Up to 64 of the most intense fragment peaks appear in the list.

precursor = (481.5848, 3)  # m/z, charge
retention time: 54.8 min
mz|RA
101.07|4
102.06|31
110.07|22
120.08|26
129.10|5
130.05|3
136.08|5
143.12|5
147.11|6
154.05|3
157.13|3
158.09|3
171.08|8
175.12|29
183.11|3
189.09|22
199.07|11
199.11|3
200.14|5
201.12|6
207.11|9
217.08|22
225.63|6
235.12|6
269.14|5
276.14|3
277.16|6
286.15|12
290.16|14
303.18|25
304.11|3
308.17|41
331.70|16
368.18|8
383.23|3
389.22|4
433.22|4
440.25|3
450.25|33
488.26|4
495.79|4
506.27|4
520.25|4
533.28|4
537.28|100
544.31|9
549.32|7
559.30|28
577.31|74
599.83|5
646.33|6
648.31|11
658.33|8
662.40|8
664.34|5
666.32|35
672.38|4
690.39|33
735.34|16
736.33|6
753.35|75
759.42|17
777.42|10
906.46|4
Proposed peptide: GIHPTAISESFQR, 0.99
Chemical formula: C63H99N19O20 | Bond coverage: 9 of 12 | Protein's organism: Pristionchus pacificus | Precursor neutral mass: 1441.733 Da | Residues the ladder does not order: G1-H3, P4-T5
Ion assignments: 101.07 = immonium Q, 102.06 = immonium E, 110.07 = immonium H, 120.08 = immonium F, 143.12 = a2, 158.09 = y1-NH3, 175.12 = y1, 183.11 = internal IS-H2O, 189.09 = internal SE-CO, 199.07 = internal SE-H2O, 199.11 = internal PT, 201.12 = internal IS, 217.08 = internal SE, 225.63 = y3++, 235.12 = internal HP, 269.14 = y4++, 276.14 = internal FQ, 286.15 = y2-NH3, 290.16 = b3-H2O, 303.18 = y2, 304.11 = internal SES, 308.17 = b3, 368.18 = y6-H2O++, 383.23 = internal PTAI, 389.22 = b8++, 433.22 = y3-NH3, 450.25 = y3, 488.26 = b5-H2O, 506.27 = b5, 520.25 = y4-NH3, 537.28 = y4, 549.32 = a6, 559.30 = b6-H2O, 577.31 = b6, 648.31 = y5-H2O, 662.40 = a7, 666.32 = y5, 672.38 = b7-H2O, 690.39 = b7, 735.34 = y6-H2O, 736.33 = y6-NH3, 753.35 = y6, 759.42 = b8-H2O, 777.42 = b8, 906.46 = b9

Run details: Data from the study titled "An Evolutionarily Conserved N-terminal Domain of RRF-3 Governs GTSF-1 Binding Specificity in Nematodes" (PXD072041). Species in the dataset: Caenorhabditis briggsae and Pristionchus pacificus. Gravid adult lysate immunoprecipitation; short SDS-PAGE run, in-gel trypsin digestion, StageTip desalting; nano-LC C18 94 min gradient on Q Exactive Plus, top 10 data-dependent acquisition, label-free quantification with MaxQuant. Experimental condition: material: whole animals (gravid adults); genotype: wild type; treatment: IgG control (rabbit IgG); time: adult; extract: immunoprecipitation. Cleavage enzyme: trypsin. Peptides were fragmented with HCD and the spectra were recorded on Q Exactive Plus.